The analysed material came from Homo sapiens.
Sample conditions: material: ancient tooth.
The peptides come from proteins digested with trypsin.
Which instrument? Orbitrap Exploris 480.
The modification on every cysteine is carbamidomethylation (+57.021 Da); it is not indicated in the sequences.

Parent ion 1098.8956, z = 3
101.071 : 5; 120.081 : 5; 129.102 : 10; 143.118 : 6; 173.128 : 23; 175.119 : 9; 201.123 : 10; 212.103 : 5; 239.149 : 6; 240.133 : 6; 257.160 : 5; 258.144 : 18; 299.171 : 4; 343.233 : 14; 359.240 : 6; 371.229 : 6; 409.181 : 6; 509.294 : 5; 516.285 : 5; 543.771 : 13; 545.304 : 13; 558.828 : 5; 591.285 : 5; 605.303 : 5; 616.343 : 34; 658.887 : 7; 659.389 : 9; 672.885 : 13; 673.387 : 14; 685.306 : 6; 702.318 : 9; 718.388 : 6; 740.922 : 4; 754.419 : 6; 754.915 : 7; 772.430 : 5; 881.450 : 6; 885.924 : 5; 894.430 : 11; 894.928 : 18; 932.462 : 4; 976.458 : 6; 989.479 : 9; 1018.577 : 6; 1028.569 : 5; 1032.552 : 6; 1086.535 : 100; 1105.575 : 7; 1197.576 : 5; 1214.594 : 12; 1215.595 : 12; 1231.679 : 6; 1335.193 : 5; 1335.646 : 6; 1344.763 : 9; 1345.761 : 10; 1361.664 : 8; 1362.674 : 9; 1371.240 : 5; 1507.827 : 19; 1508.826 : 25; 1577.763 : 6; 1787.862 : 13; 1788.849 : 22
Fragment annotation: y1 +R (175.119), y3 +AI (359.240), y5 +GE (545.304), y7 +NI (772.430), y8 +C (932.462), y9 +G (989.479), y10 +P (1086.535), y10++ (543.771), y11 +Q (1214.594), y12 +F (1361.664), y17 (1787.862), y17++ (894.430), b2 +SI (201.123), b3 +G (258.144), b4 +I (371.229), b10++ (509.294), b11++ +V (558.828), b12 +D (1231.679), b12++ (616.343), b13 +I (1344.763), b13++ (672.885), b14 +Y (1507.827), b14++ (754.419), y11-NH3 (1197.576), b3-H2O (240.133), a2 (173.128), a4 (343.233), internal PN (212.103), internal QK (257.160), internal GIQ (299.171), internal GHVD (409.181), internal PVGHVD (605.303), imm(Q) (101.071), imm(F) (120.081), b13++ isotope (673.387), b14++ isotope (754.915), y17++ isotope (894.928), y11 isotope (1215.595), b13 isotope (1345.761), y12 isotope (1362.674), b14 isotope (1508.826)
ID: SIGIQKPVGHVDIYPNGGTFQPGCNIGEAIR
Match probability: 50%
Competing matches: SIGIQKPVGHVDIYPNGGTFQPGCNIGEALR (50%)
Mass alone cannot separate the I and L versions.
Observed mass: 3293.665 Da